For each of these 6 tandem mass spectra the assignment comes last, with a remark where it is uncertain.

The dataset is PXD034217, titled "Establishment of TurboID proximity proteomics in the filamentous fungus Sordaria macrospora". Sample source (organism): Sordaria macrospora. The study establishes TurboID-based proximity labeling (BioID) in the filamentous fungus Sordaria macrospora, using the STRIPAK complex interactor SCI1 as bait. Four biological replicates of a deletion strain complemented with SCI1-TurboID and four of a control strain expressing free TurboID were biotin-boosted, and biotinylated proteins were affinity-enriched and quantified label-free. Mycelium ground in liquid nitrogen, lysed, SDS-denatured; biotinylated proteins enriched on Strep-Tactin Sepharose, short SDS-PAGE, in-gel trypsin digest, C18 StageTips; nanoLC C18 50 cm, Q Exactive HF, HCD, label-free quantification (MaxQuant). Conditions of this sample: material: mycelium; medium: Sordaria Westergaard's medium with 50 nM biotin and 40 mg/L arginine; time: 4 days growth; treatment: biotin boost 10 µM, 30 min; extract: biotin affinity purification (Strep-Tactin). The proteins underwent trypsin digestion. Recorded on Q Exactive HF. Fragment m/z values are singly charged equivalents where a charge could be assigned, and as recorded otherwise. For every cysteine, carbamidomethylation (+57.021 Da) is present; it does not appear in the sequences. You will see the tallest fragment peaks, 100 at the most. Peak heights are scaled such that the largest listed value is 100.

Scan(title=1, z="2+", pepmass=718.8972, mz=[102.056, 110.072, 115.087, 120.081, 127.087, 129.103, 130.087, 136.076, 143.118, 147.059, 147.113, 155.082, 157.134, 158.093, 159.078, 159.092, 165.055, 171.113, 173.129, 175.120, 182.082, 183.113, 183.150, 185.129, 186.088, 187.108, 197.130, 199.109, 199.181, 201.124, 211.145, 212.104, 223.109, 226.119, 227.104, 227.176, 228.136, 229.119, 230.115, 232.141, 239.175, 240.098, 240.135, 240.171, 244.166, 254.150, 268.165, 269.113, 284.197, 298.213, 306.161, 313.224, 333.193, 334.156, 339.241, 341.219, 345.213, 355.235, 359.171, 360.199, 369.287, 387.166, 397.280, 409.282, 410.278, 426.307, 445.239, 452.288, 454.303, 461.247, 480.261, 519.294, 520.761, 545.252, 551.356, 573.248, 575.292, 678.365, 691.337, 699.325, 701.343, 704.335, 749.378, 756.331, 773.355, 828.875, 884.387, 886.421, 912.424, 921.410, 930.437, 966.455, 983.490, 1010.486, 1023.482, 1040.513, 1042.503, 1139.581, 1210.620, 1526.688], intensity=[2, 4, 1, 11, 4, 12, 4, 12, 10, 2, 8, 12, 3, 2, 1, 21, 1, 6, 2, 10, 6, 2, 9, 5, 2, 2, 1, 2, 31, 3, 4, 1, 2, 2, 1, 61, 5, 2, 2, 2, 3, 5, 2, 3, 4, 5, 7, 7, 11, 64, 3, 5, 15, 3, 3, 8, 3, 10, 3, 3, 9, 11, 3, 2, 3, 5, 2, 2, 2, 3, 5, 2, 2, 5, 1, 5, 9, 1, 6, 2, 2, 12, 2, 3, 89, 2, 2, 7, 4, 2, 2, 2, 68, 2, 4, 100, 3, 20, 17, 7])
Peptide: LLAVGPLS(-h2o)ENTGQR
P(correct): 90%
Explained peaks: y10 = 1040.513, y7 = 773.355, y9 = 983.490, b3 = 298.213, b2 = 227.176, a2 = 199.181, y11 = 1139.581, y12 = 1210.620, y6 = 704.335, int(GP) = 155.082, int(LAV) = 284.197, y1 = 175.120, int(AV-28) = 143.118, int(PL-28) = 183.150, y5 = 575.292, a4 = 369.287, int(LAVG) = 341.219, int(GPL) = 268.165, int(AV) = 171.113, int(AVG) = 228.136, a5 = 426.307, int(VGP) = 254.150, int(LA) = 185.129, y10-17 = 1023.482, int(GP-28) = 127.087, int(PL) = 211.145, y3 = 360.199, y7-17 = 756.331, b4 = 397.280, int(LA-28) = 157.134, y4 = 461.247, y10^2+ = 520.761, b5 = 454.303, y1-17 = 158.093, int(GQ) = 186.088, int(LS(-h2o)) = 183.113, immonium E = 102.056, int(TG) = 159.078, b6 = 551.356

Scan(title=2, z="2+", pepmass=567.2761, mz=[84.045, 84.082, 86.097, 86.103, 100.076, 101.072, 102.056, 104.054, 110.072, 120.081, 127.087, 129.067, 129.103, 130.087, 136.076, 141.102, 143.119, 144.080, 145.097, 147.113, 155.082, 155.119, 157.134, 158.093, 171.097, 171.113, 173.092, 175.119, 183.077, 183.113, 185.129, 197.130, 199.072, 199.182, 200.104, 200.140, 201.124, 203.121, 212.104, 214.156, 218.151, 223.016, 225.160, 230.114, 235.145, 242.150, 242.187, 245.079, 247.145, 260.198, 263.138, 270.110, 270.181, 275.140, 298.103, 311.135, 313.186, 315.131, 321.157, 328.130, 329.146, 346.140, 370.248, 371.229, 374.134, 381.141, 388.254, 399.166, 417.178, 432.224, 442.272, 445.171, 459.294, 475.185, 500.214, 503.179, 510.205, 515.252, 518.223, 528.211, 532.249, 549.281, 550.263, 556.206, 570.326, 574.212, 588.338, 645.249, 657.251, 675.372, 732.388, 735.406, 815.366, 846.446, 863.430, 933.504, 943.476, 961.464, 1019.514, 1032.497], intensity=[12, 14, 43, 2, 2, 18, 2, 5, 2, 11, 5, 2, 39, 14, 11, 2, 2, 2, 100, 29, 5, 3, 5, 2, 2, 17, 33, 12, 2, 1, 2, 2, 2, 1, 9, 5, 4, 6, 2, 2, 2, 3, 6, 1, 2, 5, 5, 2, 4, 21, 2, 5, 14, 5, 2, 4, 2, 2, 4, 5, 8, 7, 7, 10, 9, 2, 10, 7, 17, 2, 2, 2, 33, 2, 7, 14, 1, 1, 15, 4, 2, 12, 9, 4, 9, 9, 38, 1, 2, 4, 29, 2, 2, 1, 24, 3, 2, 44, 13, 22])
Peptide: TAD(-h2o)EFEAQLK
P(correct): 80%
Next best: TADE(-h2o)FEAQLK, probability 5%
Explained peaks for the first candidate: a2 = 145.097, y8 = 961.464, immonium L/I = 86.097, y1-18 = 129.103, y5 = 588.338, b2 = 173.092, y4 = 459.294, y1 = 147.113, y9 = 1032.497, y2 = 260.198, immonium Q = 101.072, immonium K-17 = 84.082, y1-17 = 130.087, int(D(-h2o)EFE) = 503.179, immonium E-18 = 84.045, immonium F = 120.081, y3-17 = 371.229, y3 = 388.254, y5-18 = 570.326, int(AQ) = 200.104, int(D(-h2o)EF) = 374.134, int(EAQ) = 329.146, y3-18 = 370.248, int(QL) = 242.150, b3 = 270.110, y2-18 = 242.187, b2-18 = 155.082, int(EAQ-18) = 311.135, b5-18 = 528.211, immonium E = 102.056, int(AD(-h2o)EF) = 445.171, y4-17 = 442.272, y6 = 735.406, b4-18 = 381.141, int(AD(-h2o)E) = 298.103, b6-18 = 657.251, int(AQL) = 313.186, int(QL-28) = 214.156, y7-18 = 846.446

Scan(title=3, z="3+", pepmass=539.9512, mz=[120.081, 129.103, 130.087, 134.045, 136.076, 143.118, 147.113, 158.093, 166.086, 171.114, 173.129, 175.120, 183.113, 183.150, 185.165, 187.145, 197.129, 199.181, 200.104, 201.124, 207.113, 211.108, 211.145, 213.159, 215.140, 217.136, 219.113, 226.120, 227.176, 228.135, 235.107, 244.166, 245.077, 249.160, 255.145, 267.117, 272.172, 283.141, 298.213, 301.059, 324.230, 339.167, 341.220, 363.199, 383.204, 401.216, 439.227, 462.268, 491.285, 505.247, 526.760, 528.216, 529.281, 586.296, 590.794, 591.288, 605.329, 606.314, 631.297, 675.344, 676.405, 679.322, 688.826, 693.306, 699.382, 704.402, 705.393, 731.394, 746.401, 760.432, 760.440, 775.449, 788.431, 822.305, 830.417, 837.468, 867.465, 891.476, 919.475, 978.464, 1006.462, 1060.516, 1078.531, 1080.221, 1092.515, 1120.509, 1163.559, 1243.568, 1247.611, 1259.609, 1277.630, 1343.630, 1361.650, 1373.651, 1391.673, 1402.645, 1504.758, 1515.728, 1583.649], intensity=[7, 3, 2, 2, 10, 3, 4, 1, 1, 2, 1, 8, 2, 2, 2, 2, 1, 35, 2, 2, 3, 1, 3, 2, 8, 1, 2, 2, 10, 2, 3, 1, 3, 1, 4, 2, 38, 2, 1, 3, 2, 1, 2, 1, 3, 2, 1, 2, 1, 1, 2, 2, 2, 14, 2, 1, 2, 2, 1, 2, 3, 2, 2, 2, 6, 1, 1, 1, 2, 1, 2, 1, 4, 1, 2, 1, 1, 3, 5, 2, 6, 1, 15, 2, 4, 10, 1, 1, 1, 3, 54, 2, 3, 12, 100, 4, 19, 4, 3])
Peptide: unknown

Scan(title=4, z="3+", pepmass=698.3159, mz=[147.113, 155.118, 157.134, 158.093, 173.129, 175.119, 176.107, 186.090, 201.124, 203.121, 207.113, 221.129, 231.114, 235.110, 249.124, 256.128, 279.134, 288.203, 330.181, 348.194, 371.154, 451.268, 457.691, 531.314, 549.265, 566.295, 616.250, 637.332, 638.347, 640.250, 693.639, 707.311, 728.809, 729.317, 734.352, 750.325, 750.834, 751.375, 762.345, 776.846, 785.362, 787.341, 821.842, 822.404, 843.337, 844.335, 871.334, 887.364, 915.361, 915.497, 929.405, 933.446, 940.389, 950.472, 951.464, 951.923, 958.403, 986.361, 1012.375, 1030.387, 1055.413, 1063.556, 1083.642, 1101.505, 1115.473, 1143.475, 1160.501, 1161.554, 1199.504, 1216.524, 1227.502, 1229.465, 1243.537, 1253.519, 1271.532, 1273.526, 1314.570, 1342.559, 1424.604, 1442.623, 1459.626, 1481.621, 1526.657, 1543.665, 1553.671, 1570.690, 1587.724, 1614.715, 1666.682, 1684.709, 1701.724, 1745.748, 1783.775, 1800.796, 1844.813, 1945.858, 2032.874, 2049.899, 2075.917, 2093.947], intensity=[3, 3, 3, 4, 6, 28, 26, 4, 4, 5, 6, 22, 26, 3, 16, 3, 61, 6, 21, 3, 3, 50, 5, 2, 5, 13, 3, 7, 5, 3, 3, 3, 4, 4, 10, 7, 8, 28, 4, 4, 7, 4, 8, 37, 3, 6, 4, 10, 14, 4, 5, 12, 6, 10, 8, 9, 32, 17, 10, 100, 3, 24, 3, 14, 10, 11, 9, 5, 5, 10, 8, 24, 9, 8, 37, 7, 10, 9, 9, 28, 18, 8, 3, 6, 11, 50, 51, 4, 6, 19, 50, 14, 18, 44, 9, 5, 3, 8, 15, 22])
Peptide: FTVMATPEDLQANADYIR plus a calcium ion in place of two protons (+37.947 Da), site not determined
P(correct): 90%
Explained peaks: b9 = 1030.387, y3 = 451.268, y7 = 822.404, b11 = 1271.532, y12 = 1442.623, y6 = 751.375, y1 = 175.119, b2-18 = 231.114, y9 = 1063.556, a2 = 221.129, b3-18 = 330.181, b2 = 249.124, b8 = 915.361, y15 = 1745.748, y4 = 566.295, y8-17 = 933.446, b10 = 1143.475, a8 = 887.364, y8 = 950.472, a12 = 1314.570, b9-18 = 1012.375, a10 = 1115.473, y6-17 = 734.352, a11 = 1243.537, y16 = 1844.813, y12-18 = 1424.604, b12 = 1342.559, b11-18 = 1253.519, y5 = 637.332, y13 = 1543.665, int(TV-28) = 173.129, y2 = 288.203, y17 = 1945.858, y4-17 = 549.265, y10-17 = 1161.554, y14 = 1614.715, y1-17 = 158.093, int(TV) = 201.124, b3 = 348.194, y13-17 = 1526.657

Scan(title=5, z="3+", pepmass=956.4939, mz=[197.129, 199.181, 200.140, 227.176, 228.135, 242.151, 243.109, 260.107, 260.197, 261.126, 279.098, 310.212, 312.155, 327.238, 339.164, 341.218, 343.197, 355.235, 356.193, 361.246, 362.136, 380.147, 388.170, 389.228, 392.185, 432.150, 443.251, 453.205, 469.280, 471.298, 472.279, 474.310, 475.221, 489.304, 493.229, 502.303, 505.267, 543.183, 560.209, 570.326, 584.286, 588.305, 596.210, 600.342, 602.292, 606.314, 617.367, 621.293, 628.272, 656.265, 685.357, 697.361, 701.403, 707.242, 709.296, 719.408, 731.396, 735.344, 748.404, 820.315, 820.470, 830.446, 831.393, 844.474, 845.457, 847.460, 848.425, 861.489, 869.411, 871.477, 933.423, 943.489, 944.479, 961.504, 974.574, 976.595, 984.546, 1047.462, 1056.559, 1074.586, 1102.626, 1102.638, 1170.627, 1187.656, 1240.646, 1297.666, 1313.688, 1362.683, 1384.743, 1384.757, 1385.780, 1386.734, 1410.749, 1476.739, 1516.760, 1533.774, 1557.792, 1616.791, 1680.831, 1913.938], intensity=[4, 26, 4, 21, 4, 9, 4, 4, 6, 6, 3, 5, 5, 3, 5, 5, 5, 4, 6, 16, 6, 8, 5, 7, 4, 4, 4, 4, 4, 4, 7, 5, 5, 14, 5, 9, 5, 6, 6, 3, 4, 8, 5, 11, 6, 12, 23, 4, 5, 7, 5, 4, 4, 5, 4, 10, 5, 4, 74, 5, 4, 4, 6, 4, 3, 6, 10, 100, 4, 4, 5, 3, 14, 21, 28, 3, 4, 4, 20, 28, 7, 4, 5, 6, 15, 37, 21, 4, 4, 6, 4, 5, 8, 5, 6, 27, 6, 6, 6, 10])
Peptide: LLYDTLQNILM(ox)GYD(-h2o)NQIIMQQTLK
P(correct): 85%
Explained peaks: y7 = 861.489, y6 = 748.404, y8 = 974.574, b9 = 1074.586, y13 = 1533.774, a2 = 199.181, y5 = 617.367, y11 = 1313.688, b2 = 227.176, b8 = 961.504, y3 = 361.246, b8-17 = 944.479, y4 = 489.304, b5 = 606.314, y5-17 = 600.342, b6 = 719.408, int(LQ) = 242.151, b5-18 = 588.305, int(YDT) = 380.147, y4-17 = 472.279, y9 = 1102.626, int(LQN) = 356.193, y13-17 = 1516.760, b10 = 1187.656, y2 = 260.197, int(YDT-18) = 362.136, int(LM(ox)) = 261.126, y14 = 1680.831, b7 = 847.460, int(LYDT) = 493.229, b4 = 505.267, y12 = 1476.739, int(TLQ) = 343.197, b10-17 = 1170.627, int(NIL) = 341.218, int(GYD(-h2o)N) = 432.150, y4-18 = 471.298, int(QII) = 355.235, int(LYD) = 392.185, int(NI-28) = 200.140, int(QN) = 243.109, y7-17 = 844.474, int(NI) = 228.135, int(MQ) = 260.107, int(LQNI) = 469.280, b8-18 = 943.489, int(YD) = 279.098

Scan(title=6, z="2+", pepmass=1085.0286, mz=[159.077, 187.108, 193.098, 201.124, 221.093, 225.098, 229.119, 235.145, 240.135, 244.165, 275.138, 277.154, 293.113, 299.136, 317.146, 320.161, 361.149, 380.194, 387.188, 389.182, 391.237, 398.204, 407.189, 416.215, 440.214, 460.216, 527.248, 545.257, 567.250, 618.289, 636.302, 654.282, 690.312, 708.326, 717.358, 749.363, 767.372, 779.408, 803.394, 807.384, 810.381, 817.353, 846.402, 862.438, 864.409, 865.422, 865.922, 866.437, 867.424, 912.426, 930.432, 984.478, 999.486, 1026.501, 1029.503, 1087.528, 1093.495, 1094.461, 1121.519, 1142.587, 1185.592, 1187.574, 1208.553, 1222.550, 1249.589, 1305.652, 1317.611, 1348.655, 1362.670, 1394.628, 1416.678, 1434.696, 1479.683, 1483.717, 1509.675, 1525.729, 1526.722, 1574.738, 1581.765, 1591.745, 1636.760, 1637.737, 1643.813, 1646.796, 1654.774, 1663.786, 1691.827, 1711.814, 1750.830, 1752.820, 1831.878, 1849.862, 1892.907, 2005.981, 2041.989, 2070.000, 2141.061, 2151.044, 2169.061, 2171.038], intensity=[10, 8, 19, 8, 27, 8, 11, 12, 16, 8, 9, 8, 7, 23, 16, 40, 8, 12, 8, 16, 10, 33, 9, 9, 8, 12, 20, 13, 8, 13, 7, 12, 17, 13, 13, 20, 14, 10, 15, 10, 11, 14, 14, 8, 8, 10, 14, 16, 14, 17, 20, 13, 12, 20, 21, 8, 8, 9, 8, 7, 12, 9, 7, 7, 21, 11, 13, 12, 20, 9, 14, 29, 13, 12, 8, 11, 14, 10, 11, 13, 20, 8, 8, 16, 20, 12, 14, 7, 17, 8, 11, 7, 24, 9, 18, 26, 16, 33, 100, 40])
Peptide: no peptide assigned